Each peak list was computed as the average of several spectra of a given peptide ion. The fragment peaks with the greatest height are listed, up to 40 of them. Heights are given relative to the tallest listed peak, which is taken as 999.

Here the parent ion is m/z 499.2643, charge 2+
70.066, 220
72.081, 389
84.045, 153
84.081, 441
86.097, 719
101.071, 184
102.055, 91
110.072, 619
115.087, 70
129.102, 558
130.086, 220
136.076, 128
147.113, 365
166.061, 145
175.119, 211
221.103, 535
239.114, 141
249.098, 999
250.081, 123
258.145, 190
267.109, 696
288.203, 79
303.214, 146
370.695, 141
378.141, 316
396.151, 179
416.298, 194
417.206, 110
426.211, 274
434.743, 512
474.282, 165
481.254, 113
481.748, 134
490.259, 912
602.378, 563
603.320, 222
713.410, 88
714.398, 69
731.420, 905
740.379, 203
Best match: EHEWLRK, 99%
PTMs: none
Calculated mass: 996.5141 Da
Matched intensity: 74%
Cleavages seen: 6 of 6
Protein: Glycine cleavage system H protein (gcvH, P0A6T9)
Location: 13-19
Order not fixed by the main ion series: none
Fragment ions: 84.045 = Imm-E-H2O, 84.081 = Imm-K-NH3, 86.097 = Imm-L/I, 102.055 = a1+, 110.072 = Imm-H, 129.102 = y1-H2O+, 130.086 = y1-NH3+, 147.113 = y1+, 239.114 = a2+, 249.098 = b2-H2O+, 267.109 = b2+, 303.214 = y2+, 378.141 = b3-H2O+, 396.151 = b3+, 416.298 = y3+, 417.206 = b6-H2O++, 426.211 = b6++, 434.743 = y6++, 490.259 = precursor-H2O++, 602.378 = y4+, 713.410 = y5-H2O+, 714.398 = y5-NH3+, 731.420 = y5+

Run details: Organism of origin: Escherichia coli. Method used for fragmentation: HCD.